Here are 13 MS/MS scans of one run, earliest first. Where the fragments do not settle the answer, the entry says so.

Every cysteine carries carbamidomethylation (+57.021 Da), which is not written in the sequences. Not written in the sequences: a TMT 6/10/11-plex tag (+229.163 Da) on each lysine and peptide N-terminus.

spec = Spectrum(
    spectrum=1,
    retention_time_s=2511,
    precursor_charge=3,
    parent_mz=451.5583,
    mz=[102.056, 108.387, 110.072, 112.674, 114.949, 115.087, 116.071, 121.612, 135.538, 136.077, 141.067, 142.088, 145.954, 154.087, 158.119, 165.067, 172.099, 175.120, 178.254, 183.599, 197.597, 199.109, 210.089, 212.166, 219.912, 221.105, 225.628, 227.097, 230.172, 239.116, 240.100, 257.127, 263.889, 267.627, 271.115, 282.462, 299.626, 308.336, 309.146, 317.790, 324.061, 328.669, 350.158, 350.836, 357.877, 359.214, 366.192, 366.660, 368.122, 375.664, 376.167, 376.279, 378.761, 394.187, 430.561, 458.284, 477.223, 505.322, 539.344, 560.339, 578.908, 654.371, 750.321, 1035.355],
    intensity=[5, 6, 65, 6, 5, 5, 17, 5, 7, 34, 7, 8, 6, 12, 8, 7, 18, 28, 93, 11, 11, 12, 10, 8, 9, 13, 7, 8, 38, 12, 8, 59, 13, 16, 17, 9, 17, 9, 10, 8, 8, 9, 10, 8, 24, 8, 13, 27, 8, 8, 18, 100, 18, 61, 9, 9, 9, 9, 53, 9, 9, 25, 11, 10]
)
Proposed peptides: no confident match
Neutral mass: 1351.653 Da

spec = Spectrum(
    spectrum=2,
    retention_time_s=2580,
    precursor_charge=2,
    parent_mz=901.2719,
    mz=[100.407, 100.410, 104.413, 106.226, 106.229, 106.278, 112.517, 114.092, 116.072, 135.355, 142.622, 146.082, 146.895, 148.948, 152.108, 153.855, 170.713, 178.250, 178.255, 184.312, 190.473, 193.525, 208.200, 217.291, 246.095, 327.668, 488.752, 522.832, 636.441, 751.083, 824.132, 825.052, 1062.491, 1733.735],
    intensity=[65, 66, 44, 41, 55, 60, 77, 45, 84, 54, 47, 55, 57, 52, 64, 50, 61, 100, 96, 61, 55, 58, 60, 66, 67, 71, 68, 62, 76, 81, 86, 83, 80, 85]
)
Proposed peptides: no peptide assigned
Neutral mass: 1800.529 Da

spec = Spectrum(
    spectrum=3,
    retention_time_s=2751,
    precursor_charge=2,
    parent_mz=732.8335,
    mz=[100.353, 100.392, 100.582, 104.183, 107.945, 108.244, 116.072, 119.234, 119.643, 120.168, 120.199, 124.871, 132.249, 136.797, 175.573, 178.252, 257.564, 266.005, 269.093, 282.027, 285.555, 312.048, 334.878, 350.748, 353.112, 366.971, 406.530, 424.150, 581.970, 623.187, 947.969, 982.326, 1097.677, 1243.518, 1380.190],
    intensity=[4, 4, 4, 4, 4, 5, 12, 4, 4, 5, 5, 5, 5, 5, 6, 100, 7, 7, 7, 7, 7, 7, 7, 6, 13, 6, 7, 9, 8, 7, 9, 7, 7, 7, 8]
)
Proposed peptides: not identified
Neutral mass: 1463.652 Da

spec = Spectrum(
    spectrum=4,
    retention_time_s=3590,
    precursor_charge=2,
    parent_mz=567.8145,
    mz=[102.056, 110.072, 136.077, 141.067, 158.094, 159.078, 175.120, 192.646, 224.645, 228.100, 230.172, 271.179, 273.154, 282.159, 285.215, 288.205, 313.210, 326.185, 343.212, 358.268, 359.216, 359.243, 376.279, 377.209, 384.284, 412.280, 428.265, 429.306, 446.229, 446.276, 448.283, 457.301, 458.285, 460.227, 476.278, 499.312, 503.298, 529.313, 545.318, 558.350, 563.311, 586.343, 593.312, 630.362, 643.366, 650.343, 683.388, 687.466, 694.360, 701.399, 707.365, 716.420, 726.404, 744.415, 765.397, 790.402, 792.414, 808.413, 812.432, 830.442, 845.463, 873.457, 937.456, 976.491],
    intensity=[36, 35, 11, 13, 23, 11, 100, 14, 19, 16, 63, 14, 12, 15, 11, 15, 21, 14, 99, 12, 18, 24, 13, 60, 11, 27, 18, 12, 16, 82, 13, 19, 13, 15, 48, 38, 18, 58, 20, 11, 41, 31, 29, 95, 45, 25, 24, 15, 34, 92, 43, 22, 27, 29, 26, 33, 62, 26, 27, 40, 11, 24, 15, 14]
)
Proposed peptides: no peptide assigned
Neutral mass: 1133.614 Da
Several fragments fit a peptide of similar m/z: M(ox)VSSGTEATM(ox)SALR (3+, m/z 567.96): 175.120 -> y1; 288.205 -> y2; 359.243 -> y3; 446.276 -> y4; 593.312 -> y5; 650.343 -> b4; 694.360 -> y6; 765.397 -> y7; 808.413 -> b6; 937.456 -> b7

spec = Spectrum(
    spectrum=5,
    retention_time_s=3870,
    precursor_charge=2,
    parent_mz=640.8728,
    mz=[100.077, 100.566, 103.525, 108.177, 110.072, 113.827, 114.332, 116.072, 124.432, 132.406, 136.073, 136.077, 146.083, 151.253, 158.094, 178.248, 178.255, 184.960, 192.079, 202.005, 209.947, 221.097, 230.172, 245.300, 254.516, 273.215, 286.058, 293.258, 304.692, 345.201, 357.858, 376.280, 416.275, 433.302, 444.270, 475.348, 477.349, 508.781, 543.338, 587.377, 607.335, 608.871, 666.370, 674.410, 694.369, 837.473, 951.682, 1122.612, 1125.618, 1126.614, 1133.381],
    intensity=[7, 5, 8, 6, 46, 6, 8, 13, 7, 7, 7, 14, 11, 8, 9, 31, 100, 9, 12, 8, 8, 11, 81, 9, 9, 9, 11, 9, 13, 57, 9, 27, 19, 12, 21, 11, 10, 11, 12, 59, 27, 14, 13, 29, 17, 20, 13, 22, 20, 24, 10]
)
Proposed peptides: {"DVYSPGGK": "90%"}
Mods: only the fixed ones; Chemical formula: C52[13C]8H95N11[15N]2O17; Monoisotopic mass: 1279.7178 Da; Intensity explained: 42%; Protein match: Radical SAM domain protein (Dhaf_3126, B8G088); Neutral mass: 1279.731 Da; Order taken from the database: P5-G6
Ion assignments: 230.172 -> tag ion; 587.377 -> y4; 345.201 -> b1; 674.410 -> y5; 376.280 -> y1; 607.335 -> b3; 444.270 -> b2; 837.473 -> y6; 416.275 -> a2; 694.369 -> b4; 136.077 -> imm(Y); 666.370 -> a4; 433.302 -> y2

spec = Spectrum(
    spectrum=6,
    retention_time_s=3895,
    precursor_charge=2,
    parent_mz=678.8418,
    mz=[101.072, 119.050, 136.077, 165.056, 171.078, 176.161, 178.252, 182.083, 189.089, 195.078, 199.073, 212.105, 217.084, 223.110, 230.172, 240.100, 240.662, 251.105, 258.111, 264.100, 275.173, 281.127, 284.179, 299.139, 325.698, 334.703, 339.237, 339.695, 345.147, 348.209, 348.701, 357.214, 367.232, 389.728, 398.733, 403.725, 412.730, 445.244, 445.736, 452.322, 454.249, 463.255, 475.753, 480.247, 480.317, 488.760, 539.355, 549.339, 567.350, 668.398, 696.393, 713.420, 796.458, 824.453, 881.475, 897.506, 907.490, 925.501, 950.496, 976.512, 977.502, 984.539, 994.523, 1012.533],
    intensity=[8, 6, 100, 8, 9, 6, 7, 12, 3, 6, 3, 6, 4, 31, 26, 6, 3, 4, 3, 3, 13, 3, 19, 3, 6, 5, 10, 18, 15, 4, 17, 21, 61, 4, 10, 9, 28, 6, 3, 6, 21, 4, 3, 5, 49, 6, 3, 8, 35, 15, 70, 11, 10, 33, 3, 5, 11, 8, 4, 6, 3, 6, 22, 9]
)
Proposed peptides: {"HLSEQTSYY": "98%"}
Mods: only the fixed ones; Chemical formula: C58[13C]4H90N13[15N]O20; Monoisotopic mass: 1355.6560 Da; Intensity explained: 79%; Protein match: Cyclic nucleotide-binding protein (Dhaf_0733, B8FW11); Neutral mass: 1355.669 Da; Order taken from the database: none
Ion assignments: 136.077 -> imm(Y); 696.393 -> b4; 367.232 -> b1; 480.317 -> b2; 567.350 -> b3; 824.453 -> b5; 223.110 -> int SY-CO; 412.730 -> b5++; 230.172 -> tag ion; 994.523 -> b7-H2O; 454.249 -> b6-H2O++; 339.695 -> b4-H2O++; 348.701 -> b4++; 345.147 -> y2; 668.398 -> a4; 182.083 -> y1; 907.490 -> b6-H2O; 796.458 -> a5; 339.237 -> a1; 171.078 -> int TS-H2O; 403.725 -> b5-H2O++; 1012.533 -> b7; 925.501 -> b6; 101.072 -> imm(Q); 549.339 -> b3-H2O; 452.322 -> a2; 984.539 -> a7; 240.100 -> int EQ-H2O; 897.506 -> a6; 217.084 -> int SE; 251.105 -> int SY; 463.255 -> b6++; 539.355 -> a3; 258.111 -> int EQ; 189.089 -> int TS; 199.073 -> int SE-H2O

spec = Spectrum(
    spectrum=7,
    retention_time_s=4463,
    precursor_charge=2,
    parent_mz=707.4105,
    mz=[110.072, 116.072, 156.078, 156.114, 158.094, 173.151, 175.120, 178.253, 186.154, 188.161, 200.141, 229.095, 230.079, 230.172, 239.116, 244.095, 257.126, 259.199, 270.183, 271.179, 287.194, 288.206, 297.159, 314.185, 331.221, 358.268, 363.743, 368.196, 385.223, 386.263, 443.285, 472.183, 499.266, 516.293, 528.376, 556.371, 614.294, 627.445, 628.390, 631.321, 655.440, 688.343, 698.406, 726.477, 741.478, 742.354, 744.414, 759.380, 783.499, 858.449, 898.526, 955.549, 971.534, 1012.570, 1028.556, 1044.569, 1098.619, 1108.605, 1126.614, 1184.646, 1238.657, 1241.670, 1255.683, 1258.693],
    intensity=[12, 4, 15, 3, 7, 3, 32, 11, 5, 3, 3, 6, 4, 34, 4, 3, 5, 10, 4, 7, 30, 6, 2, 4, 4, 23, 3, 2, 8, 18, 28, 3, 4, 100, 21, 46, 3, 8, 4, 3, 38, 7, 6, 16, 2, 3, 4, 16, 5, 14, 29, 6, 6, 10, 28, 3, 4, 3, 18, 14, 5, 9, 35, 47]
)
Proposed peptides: no peptide assigned
Neutral mass: 1412.806 Da

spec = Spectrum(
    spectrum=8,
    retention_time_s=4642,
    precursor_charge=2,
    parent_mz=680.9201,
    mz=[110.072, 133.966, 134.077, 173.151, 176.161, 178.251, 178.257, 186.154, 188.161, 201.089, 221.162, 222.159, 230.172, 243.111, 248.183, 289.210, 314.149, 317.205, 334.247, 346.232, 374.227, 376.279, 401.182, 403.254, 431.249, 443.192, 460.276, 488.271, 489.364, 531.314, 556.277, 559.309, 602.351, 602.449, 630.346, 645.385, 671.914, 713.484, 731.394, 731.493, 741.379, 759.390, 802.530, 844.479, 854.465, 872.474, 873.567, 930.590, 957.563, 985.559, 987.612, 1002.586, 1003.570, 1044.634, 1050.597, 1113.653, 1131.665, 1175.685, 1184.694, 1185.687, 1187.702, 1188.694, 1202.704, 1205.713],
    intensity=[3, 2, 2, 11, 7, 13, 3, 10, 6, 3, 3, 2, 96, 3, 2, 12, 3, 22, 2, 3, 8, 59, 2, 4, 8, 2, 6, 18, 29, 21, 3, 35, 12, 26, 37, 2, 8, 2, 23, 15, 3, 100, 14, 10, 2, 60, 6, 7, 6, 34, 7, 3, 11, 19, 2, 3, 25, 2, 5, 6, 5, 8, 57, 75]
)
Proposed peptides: none found
Neutral mass: 1359.826 Da

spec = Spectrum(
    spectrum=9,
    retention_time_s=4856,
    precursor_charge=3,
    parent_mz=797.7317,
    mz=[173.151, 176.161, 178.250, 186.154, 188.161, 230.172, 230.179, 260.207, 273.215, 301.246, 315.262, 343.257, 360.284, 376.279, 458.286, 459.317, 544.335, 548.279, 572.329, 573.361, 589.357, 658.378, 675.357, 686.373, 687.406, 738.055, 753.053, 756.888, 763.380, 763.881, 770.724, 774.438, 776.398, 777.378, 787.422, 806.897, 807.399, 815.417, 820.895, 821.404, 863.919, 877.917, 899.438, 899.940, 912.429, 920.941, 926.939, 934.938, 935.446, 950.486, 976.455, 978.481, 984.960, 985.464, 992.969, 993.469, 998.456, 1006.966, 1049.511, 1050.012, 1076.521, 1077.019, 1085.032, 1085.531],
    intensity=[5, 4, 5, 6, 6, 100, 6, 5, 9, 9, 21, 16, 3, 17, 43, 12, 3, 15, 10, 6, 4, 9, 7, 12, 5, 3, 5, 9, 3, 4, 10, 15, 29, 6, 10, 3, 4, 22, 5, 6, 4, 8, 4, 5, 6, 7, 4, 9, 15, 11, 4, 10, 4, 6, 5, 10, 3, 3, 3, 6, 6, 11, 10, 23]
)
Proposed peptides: no peptide assigned
Neutral mass: 2390.173 Da

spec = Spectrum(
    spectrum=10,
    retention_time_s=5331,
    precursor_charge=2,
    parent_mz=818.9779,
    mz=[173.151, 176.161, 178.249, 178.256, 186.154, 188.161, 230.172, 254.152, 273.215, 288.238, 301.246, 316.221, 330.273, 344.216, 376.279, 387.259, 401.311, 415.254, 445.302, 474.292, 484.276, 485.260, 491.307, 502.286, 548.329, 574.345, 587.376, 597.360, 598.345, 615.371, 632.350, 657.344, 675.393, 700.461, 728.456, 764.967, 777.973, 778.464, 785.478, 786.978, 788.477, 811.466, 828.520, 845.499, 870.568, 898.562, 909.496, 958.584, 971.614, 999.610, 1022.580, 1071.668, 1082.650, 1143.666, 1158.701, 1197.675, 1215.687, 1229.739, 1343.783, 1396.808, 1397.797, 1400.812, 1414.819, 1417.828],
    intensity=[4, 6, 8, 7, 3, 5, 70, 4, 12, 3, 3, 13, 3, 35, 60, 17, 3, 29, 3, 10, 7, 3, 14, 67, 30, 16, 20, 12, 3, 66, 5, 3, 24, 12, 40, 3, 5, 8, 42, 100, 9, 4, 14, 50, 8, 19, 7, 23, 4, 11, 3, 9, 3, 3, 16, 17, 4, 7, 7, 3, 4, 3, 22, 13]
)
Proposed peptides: no reliable match
Neutral mass: 1635.941 Da

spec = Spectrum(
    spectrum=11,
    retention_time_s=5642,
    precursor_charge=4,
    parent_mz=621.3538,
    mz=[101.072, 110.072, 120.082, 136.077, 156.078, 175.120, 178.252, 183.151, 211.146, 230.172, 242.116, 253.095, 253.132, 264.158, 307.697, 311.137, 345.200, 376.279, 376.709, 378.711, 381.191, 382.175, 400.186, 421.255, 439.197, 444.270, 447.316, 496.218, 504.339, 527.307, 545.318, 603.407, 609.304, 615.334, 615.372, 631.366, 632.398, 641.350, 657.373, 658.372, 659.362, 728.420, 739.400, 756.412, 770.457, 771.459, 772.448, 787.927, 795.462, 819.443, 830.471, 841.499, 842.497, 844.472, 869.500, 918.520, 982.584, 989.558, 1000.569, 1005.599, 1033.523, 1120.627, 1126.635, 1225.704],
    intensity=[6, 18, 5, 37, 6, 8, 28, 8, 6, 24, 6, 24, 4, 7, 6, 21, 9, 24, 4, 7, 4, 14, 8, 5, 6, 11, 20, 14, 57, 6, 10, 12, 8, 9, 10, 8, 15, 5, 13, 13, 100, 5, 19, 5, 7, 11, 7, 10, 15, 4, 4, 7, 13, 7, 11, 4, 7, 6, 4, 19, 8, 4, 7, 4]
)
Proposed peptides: {"DVTNPLLGSVHDPIYQGAK": "99%"}
Mods: only the fixed ones; Chemical formula: C106[13C]8H182N26[15N]2O33; Monoisotopic mass: 2481.3633 Da; Intensity explained: 66%; Protein match: endopeptidase La (Dhaf_4930, B8G0I8); Neutral mass: 2481.386 Da; Order taken from the database: G8-S9
Ion assignments: 659.362 -> b4; 504.339 -> y3; 136.077 -> imm(Y); 376.279 -> y1; 253.095 -> int HD; 230.172 -> tag ion; 447.316 -> y2; 1005.599 -> y7; 739.400 -> b12++; 110.072 -> imm(H); 795.462 -> y5; 632.398 -> y4; 444.270 -> b2; 869.500 -> b6; 787.927 -> b13++; 615.372 -> y4-NH3; 545.318 -> b3; 345.200 -> b1; 183.151 -> int PL-CO; 631.366 -> a4; 841.499 -> a6; 1126.635 -> b9; 844.472 -> b14++; 982.584 -> b7; 101.072 -> imm(Q); 439.197 -> int SVHD; 211.146 -> int PL; 527.307 -> b3-H2O; 756.412 -> b5; 641.350 -> b4-H2O; 728.420 -> a5; 1120.627 -> y8; 381.191 -> int GSVH; 1225.704 -> b10

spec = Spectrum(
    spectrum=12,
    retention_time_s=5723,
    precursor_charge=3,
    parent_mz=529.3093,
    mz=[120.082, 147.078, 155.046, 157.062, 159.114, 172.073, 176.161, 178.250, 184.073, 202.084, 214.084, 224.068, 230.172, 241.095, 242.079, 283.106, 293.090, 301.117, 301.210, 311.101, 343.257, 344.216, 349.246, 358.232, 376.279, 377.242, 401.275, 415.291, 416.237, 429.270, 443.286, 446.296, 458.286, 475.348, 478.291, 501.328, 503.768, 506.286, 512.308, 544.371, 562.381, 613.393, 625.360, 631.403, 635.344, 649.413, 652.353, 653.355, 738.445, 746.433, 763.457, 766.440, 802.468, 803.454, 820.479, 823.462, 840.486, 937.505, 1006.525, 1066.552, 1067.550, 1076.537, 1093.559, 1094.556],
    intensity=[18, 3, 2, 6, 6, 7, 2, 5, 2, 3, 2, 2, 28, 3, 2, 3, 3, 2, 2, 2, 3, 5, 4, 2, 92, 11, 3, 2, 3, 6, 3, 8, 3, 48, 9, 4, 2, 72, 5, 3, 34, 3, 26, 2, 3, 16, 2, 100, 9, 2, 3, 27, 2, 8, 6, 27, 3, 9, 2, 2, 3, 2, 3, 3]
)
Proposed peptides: {"FEFIGNSSVK": "99%"}
Mods: only the fixed ones; Chemical formula: C68[13C]8H118N14[15N]2O20; Monoisotopic mass: 1584.8917 Da; Intensity explained: 84%; Protein match: Ferredoxin (Dhaf_2795, B8FXA0); Neutral mass: 1584.906 Da; Order taken from the database: none
Ion assignments: 653.355 -> b3; 376.279 -> y1; 506.286 -> b2; 475.348 -> y2; 562.381 -> y3; 230.172 -> tag ion; 766.440 -> b4; 823.462 -> b5; 625.360 -> a3; 120.082 -> imm(F); 649.413 -> y4; 377.242 -> b1; 937.505 -> b6; 478.291 -> a2; 738.445 -> a4; 803.454 -> y6-NH3; 172.073 -> int GN; 820.479 -> y6; 349.246 -> a1; 1094.556 -> b8-H2O isotope; 202.084 -> int NS; 544.371 -> y3-H2O; 635.344 -> b3-H2O; 1093.559 -> b8-H2O; 763.457 -> y5; 184.073 -> int NS-H2O; 802.468 -> y6-H2O; 631.403 -> y4-H2O; 746.433 -> y5-NH3; 1006.525 -> b7-H2O

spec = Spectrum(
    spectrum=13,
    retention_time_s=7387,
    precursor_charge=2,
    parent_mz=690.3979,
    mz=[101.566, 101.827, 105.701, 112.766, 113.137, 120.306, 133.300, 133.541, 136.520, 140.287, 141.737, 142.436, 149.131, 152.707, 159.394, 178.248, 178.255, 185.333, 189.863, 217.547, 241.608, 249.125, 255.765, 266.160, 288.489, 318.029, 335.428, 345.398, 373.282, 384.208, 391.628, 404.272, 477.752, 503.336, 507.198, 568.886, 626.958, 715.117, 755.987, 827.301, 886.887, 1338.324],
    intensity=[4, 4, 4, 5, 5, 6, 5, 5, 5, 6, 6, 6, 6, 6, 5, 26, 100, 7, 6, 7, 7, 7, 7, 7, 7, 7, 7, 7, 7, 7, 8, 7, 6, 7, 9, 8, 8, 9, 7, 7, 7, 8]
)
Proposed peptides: no confident match
Neutral mass: 1378.781 Da

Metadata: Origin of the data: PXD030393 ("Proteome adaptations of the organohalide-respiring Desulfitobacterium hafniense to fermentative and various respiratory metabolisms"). The sample under study is from Desulfitobacterium hafniense DCB-2. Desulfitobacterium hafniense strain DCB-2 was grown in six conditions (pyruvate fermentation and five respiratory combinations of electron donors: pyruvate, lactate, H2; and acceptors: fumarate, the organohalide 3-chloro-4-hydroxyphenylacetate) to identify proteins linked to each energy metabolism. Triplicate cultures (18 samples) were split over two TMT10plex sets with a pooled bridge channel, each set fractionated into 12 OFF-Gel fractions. Recorded for this sample: strain: DCB-2; material: cells; extract: OFF-Gel peptide fraction; fraction: 04. Digestion of the proteins employed trypsin. The instrument was Orbitrap Fusion Lumos, and the fragmentation method was HCD.